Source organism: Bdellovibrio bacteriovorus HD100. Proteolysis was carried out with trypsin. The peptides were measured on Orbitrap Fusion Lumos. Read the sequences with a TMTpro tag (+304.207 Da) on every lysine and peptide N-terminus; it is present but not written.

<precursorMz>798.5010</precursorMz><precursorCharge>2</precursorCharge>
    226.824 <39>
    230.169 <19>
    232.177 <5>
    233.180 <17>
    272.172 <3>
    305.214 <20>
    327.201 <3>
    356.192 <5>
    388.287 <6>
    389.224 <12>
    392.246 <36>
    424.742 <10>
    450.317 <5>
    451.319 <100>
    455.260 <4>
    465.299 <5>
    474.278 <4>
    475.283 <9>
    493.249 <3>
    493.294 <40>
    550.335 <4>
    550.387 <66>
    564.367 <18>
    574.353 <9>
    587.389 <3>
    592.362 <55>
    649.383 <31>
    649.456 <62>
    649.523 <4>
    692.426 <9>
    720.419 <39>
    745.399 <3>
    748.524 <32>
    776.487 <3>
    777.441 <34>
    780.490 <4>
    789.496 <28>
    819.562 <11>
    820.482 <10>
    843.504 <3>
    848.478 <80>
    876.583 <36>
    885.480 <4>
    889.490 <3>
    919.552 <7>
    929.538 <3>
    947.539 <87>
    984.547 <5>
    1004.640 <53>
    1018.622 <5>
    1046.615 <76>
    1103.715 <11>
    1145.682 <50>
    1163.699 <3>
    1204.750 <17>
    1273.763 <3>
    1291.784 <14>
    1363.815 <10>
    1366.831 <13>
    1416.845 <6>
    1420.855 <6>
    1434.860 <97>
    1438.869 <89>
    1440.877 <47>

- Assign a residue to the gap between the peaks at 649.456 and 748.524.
  Subtraction gives 99.068, which matches the residue mass of valine (V) (99.068).

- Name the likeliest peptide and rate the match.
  {"STVGAGAVVVK": 0.99}

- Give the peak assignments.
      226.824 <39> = ?
    230.169 <19> = ?
    232.177 <5> = ?
    233.180 <17> = ?
    272.172 <3> = ?
    305.214 <20> = whole tag
    327.201 <3> = internal-GAVV
    356.192 <5> = ?
    388.287 <6> = ?
    389.224 <12> = ?
    392.246 <36> = b1
    424.742 <10> = ?
    450.317 <5> = ?
    451.319 <100> = y1
    455.260 <4> = ?
    465.299 <5> = a2
    474.278 <4> = ?
    475.283 <9> = b2-18
    493.249 <3> = ?
    493.294 <40> = b2
    550.335 <4> = ?
    550.387 <66> = y2
    564.367 <18> = a3
    574.353 <9> = b3-18
    587.389 <3> = ?
    592.362 <55> = b3
    649.383 <31> = b4
    649.456 <62> = y3
    649.523 <4> = ?
    692.426 <9> = a5
    720.419 <39> = b5
    745.399 <3> = ?
    748.524 <32> = y4
    776.487 <3> = ?
    777.441 <34> = b6
    780.490 <4> = ?
    789.496 <28> = prec-18^2
    819.562 <11> = y5
    820.482 <10> = a7
    843.504 <3> = ?
    848.478 <80> = b7
    876.583 <36> = y6
    885.480 <4> = ?
    889.490 <3> = ?
    919.552 <7> = a8
    929.538 <3> = b8-18
    947.539 <87> = b8
    984.547 <5> = ?
    1004.640 <53> = y8
    1018.622 <5> = a9
    1046.615 <76> = b9
    1103.715 <11> = y9
    1145.682 <50> = b10
    1163.699 <3> = ?
    1204.750 <17> = y10
    1273.763 <3> = ?
    1291.784 <14> = ?
    1363.815 <10> = ?
    1366.831 <13> = ?
    1416.845 <6> = ?
    1420.855 <6> = ?
    1434.860 <97> = ?
    1438.869 <89> = ?
    1440.877 <47> = ?

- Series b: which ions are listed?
  b1, b2, b3, b4, b5, b6, b7, b8, b9 and b10.

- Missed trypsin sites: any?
  None.

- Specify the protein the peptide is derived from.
  Hexapeptide transferase family protein (Bd1684, Q6MMF0), residues 185 to 195.

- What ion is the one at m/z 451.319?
  At m/z 451.319: y1, corresponding to the last residue (K), charge 1+.